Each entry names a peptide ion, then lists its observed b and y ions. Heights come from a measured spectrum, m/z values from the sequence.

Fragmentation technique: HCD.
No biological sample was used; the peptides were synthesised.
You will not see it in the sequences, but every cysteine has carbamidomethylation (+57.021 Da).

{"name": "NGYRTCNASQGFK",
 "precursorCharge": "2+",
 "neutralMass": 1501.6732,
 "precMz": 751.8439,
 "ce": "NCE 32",
 "data": [[147.113, 100, "y1"], [294.181, 34, "y2"], [351.203, 50, "y3"], [469.201, 14, "b8++"], [491.236, 12, "b4"], [605.257, 16, "b11++"], [866.357, 26, "b7"], [937.394, 28, "b8"], [1012.452, 16, "y9"], [1024.427, 42, "b9"], [1152.485, 35, "b10"], [1209.507, 54, "b11"], [1356.575, 25, "b12"]]}

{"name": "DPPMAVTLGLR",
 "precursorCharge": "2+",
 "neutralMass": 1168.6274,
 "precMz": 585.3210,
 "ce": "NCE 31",
 "data": [[175.119, 6, "y1"], [213.087, 21, "b2"], [288.203, 2, "y2"], [310.140, 12, "b3"], [345.224, 4, "y3"], [441.180, 4, "b4"], [458.309, 4, "y4"], [479.281, 18, "y9++"], [512.217, 5, "b5"], [527.807, 29, "y10++"], [559.356, 16, "y5"], [611.286, 3, "b6"], [658.425, 18, "y6"], [729.462, 32, "y7"], [860.502, 23, "y8"], [957.555, 100, "y9"]]}

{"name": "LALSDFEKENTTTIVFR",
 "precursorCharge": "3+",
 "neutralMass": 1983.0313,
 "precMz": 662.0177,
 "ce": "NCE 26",
 "data": [[175.119, 2, "y1"], [185.128, 44, "b2"], [298.213, 10, "b3"], [318.197, 2, "y5++"], [322.187, 4, "y2"], [385.245, 4, "b4"], [421.256, 11, "y3"], [500.271, 3, "b5"], [534.340, 11, "y4"], [604.835, 6, "y10++"], [624.809, 3, "b11++"], [635.388, 25, "y5"], [647.340, 1, "b6"], [669.357, 6, "y11++"], [736.435, 15, "y6"], [742.891, 16, "y12++"], [776.383, 1, "b7"], [800.404, 31, "y13++"], [837.483, 7, "y7"], [843.920, 100, "y14++"], [900.462, 94, "y15++"], [935.981, 33, "y16++"], [1033.520, 2, "b9"], [1080.568, 7, "y9"], [1147.563, 2, "b10"], [1208.663, 2, "y10"], [1248.611, 1, "b11"]]}